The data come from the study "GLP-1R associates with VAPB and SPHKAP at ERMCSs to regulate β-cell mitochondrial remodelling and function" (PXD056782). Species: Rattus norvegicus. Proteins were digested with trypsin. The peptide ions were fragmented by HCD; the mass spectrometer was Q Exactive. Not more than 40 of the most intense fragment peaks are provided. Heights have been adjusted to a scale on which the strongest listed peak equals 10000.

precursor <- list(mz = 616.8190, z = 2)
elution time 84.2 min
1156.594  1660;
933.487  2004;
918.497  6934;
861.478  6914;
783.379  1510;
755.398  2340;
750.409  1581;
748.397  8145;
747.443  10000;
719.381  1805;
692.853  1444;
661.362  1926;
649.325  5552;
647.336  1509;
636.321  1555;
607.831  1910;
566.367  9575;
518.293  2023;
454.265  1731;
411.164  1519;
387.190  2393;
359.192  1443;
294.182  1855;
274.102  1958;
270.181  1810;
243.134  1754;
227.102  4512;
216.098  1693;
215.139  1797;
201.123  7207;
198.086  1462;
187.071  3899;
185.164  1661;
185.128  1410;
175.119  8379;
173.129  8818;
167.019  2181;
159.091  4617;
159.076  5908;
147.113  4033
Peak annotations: y_1 at 147.113, y_2 at 294.182, y_7 at 747.443, y_8 at 861.478, y_9 at 918.497, b_2 at 187.071, b_8 at 783.379, a_2 at 159.076, internal-PLSGV at 454.265
Leading candidate: DAQGNPLSGVFK
Conf.: near certain
Modifications: none
Precursor error: +3.0 ppm
Bonds covered: 7 of 11
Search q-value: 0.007
From protein: Chromodomain-helicase-DNA-binding protein 6 (Chd6, D3ZA12)
Residues: 557-568